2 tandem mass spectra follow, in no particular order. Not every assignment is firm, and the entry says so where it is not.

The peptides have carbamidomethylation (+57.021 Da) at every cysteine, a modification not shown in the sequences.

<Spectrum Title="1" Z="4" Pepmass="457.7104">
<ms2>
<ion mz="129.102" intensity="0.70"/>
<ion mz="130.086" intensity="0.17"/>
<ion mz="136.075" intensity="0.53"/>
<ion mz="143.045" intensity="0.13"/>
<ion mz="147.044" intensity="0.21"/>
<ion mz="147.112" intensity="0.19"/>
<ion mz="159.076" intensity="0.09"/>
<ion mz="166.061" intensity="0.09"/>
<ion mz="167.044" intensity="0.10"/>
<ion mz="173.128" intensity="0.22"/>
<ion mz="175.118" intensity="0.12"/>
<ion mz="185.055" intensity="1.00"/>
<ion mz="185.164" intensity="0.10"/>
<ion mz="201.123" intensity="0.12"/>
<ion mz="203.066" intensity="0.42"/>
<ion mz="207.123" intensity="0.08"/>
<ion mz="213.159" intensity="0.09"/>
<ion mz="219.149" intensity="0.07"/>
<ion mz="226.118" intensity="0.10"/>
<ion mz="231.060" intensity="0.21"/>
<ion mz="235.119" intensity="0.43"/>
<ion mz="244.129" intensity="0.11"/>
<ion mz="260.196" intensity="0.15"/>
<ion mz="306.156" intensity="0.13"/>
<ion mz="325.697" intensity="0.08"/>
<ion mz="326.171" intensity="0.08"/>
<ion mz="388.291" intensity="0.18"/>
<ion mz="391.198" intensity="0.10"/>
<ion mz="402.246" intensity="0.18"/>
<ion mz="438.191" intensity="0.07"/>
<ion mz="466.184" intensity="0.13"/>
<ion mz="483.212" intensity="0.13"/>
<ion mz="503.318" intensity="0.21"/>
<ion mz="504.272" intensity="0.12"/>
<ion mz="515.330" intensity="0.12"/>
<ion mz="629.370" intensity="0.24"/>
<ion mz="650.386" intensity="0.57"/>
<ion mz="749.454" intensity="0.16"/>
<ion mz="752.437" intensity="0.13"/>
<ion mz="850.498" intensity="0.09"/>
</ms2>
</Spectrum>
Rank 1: DDQ[+0.9840]HACYSTVFDKLK
Confidence in the match: high
Precursor mass error: -1.1 ppm
Peak annotations:
* 129.102 = y1-H2O
* 130.086 = y1-NH3
* 136.075 = imm(Y)
* 147.112 = y1
* 203.066 = a2
* 231.060 = b2
* 260.196 = y2
* 325.697 = y5^2
* 388.291 = y3
* 391.198 = internal FDK
* 503.318 = y4
* 650.386 = y5
* 749.454 = y6
* 850.498 = y7

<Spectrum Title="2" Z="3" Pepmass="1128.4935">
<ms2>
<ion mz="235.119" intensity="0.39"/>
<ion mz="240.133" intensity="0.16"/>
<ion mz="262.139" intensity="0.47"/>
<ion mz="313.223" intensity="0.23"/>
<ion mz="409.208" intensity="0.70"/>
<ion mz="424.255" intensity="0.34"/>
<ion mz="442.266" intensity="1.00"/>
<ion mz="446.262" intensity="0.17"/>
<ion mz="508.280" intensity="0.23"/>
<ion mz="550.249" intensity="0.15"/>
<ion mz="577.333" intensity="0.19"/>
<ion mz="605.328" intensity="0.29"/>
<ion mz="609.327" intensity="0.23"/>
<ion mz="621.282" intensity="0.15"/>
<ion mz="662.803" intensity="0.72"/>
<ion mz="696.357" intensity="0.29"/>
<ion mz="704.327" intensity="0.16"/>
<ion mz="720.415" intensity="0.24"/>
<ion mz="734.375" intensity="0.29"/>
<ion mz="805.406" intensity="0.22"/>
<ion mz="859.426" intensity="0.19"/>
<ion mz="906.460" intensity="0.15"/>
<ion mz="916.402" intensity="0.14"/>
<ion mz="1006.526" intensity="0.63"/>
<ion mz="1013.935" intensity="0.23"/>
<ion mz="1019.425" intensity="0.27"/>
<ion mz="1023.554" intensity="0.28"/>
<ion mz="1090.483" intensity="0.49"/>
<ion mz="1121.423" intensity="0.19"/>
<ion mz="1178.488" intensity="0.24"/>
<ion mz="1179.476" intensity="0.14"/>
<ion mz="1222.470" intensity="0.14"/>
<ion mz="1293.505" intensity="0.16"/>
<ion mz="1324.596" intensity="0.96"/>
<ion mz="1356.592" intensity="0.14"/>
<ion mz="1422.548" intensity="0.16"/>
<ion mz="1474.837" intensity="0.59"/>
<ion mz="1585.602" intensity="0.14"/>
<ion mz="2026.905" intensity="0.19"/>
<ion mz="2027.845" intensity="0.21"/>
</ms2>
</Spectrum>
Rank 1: LAKEYEATLEECCAKDDQ[+0.9840]HACYSTVFDK isolated at M+1
Confidence in the match: low
Next best: LAKEYEATLEECCAKDDQHACYSTVFDK isolated at M+2, low
Peak annotations (best match):
* 262.139 = y2
* 313.223 = b3
* 409.208 = y3
* 424.255 = b4-H2O
* 442.266 = b4
* 508.280 = y4
* 550.249 = internal KEYE
* 577.333 = a5
* 605.328 = b5
* 609.327 = y5
* 696.357 = y6
* 734.375 = b6
* 805.406 = b7
* 859.426 = y7
* 906.460 = b8
* 1013.935 = b17^2
* 1090.483 = y9
* 1356.592 = y11
* 2026.905 = b17

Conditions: The enzyme used for digestion was trypsin.